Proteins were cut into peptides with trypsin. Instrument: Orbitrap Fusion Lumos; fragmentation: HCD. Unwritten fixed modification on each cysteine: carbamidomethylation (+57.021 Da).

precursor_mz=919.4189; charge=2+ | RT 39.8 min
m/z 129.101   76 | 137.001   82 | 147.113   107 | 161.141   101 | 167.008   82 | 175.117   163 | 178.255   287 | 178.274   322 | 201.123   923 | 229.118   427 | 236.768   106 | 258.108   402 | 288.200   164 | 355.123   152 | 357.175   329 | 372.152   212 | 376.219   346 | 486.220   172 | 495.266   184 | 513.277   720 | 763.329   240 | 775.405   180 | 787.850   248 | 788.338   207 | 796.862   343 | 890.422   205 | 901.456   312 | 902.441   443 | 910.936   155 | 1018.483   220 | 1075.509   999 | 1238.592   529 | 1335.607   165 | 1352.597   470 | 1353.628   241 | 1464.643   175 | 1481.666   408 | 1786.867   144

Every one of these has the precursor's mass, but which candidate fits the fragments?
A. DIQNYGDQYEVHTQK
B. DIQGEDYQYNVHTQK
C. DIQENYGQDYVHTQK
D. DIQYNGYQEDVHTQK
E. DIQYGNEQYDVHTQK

Candidate C. Matching b and y ions: 6 for A, 6 for B, 14 for C, 6 for D and 8 for E.

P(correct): 0.99
Identified fragments: 129.101 (y1-H2O), 147.113 (y1), 201.123 (a2), 229.118 (b2), 258.108 (internal QE), 357.175 (b3), 372.152 (internal QEN), 376.219 (y3), 486.220 (b4), 495.266 (y4-H2O), 513.277 (y4), 763.329 (b6), 775.405 (y6), 796.862 (y13-NH3^2), 890.422 (y7), 1018.483 (y8), 1075.509 (y9), 1238.592 (y10), 1335.607 (y11-NH3), 1352.597 (y11), 1464.643 (y12-NH3), 1481.666 (y12)